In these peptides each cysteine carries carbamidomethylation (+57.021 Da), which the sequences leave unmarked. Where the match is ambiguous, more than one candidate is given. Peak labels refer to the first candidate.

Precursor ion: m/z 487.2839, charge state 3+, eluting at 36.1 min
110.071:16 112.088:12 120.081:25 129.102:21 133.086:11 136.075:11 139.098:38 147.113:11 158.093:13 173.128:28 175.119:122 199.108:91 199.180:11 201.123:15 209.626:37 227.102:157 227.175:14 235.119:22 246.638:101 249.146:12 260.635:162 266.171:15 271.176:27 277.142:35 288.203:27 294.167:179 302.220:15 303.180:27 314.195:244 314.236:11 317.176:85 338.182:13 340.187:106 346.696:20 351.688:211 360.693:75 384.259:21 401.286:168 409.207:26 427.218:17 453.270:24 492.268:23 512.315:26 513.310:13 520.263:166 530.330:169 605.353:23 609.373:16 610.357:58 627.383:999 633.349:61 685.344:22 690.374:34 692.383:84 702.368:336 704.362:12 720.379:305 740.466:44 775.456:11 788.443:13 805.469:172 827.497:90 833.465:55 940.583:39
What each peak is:
175.119: y1 +R
288.203: y2 +L
401.286: y3 +L
530.330: y4 +E
627.383: y5 +P
314.195: y5++
740.466: y6 +I
827.497: y7 +S
940.583: y8 +L
294.167: b2 +RH
520.263: b4 +PE
260.635: b4++
633.349: b5 +L
317.176: b5++
720.379: b6 +S
360.693: b6++
833.465: b7 +I
158.093: y1-NH3
271.176: y2-NH3
384.259: y3-NH3
512.315: y4-H2O
609.373: y5-H2O
610.357: y5-NH3
277.142: b2-NH3
702.368: b6-H2O
351.688: b6-H2O++
266.171: a2
492.268: a4
605.353: a5
692.383: a6
805.469: a7
173.128: LS-CO internal
199.108: PE-CO internal
199.180: LL-CO internal
201.123: LS internal
227.102: PE internal
227.175: LL internal
235.119: HP internal
340.187: PEL internal
427.218: PELS internal
453.270: IPEL internal
110.071: imm. H
112.088: imm. R-NH3
Putative IDs:
  RHPELSIPELLR, probability 0.99
Modified residues: none | Elemental formula: C65H110N20O18 | Theoretical neutral mass: 1458.8307 Da | Mass error: -0.6 ppm | Share of listed intensity explained: 90% | Backbone bonds with an ion: 9 of 11 | Observed mass: 1458.830 Da | Residues whose order the peaks leave open: R1-H2, P3-E4

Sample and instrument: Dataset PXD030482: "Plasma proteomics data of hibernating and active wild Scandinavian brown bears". Sample source (organism): Ursus arctos arctos. Recorded for this sample: material: blood plasma (EDTA); extract: 50K MWCO filter permeate. The peptides result from digestion with trypsin. Note that the data were acquired on Q Exactive HF with HCD fragmentation.